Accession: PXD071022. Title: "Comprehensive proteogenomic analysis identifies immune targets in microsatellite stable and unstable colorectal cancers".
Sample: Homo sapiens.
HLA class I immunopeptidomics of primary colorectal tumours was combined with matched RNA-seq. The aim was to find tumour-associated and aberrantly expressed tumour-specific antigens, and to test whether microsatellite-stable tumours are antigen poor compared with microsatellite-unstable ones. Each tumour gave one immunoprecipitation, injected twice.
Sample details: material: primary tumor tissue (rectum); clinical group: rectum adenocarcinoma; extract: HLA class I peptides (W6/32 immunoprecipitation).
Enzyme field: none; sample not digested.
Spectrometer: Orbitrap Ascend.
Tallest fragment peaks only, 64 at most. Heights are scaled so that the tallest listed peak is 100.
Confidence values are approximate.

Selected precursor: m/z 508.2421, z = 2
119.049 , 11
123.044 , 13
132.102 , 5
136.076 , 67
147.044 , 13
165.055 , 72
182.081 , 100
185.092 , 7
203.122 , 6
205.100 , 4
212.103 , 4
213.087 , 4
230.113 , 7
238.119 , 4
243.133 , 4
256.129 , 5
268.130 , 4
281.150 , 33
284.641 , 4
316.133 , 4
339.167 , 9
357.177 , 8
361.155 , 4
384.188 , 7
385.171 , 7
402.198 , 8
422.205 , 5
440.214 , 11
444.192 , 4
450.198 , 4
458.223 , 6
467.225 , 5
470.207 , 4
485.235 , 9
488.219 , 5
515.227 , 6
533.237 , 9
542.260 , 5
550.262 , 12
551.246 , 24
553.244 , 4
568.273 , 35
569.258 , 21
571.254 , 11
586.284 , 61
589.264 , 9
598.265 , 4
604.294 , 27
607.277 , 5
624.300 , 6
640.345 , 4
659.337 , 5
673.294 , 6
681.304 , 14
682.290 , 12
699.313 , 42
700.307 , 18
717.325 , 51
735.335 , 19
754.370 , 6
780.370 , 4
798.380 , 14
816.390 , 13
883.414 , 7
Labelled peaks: y1 = 182.081 | y2 = 281.150 | b2 = 230.113 | b4 = 402.198 | b6 = 604.294 | b7 = 735.335 | b2-H2O = 212.103 | b2-NH3 = 213.087 | b4-H2O = 384.188 | b4-NH3 = 385.171 | b5-H2O = 485.235 | b6-H2O = 586.284 | b7-H2O = 717.325 | b8-H2O = 816.390 | imm(Y) = 136.076
Candidate: QTATTTMVY
ID confidence: 99%
Calculated monoisotopic mass: 1014.4692 Da
Precursor mass error: +0.4 ppm
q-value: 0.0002
Protein match: Transcriptional regulator QRICH1 (QRICH1, Q2TAL8)
Protein positions: 47-55
Taxon: Homo sapiens
Residues the ladder does not order: Q1-T2, A3-T4